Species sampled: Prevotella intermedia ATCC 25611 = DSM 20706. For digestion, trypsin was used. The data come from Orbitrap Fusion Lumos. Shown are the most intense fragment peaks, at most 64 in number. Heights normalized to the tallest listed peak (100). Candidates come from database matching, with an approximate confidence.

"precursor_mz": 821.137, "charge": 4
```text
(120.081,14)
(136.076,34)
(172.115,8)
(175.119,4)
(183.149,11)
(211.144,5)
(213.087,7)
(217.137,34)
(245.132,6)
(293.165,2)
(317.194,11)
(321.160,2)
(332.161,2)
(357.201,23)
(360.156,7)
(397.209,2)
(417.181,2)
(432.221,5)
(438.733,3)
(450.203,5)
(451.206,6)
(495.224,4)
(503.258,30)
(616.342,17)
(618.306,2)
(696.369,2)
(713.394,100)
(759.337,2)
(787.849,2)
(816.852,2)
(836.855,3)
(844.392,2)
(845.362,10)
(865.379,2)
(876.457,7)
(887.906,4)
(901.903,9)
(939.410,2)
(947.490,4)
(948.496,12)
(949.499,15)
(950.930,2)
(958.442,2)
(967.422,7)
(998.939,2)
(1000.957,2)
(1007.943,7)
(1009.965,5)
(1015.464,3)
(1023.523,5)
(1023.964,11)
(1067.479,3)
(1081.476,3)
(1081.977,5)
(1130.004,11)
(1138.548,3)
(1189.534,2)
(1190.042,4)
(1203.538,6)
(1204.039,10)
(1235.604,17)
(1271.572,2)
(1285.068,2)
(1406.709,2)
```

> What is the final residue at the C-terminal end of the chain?
R = arginine.

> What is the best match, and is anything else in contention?
MIN(deam)GIGLFC(cam)HEFSHTMGLPDFYPIADAAR
P(correct): 0.98
Close rivals: none

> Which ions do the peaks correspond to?
120.081: imm F | 136.076: imm Y | 175.119: y(1) | 183.149: int(LP-CO) | 211.144: int(LP) | 213.087: int(PD) | 217.137: a(2) | 245.132: b(2) | 317.194: y(3) | 332.161: a(3) | 357.201: y(7)++ | 360.156: b(3) | 397.209: int(PIAD) | 417.181: b(4) | 432.221: y(4) | 438.733: y(8)++ | 503.258: y(5) | 616.342: y(6) | 618.306: y(11)++ | 696.369: y(7)-NH3 | 713.394: y(7) | 876.457: y(8) | 967.422: b(17)++ | 1023.523: y(9) | 1023.964: b(18)++ | 1130.004: b(20)++ | 1138.548: y(10) | 1203.538: b(21)++ | 1204.039: b(21)++ isotope | 1235.604: y(11) | 1285.068: b(22)++

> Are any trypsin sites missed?
No site was missed.

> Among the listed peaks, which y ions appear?
y1, y3, y4, y5, y6, y7, y8, y9, y10 and y11.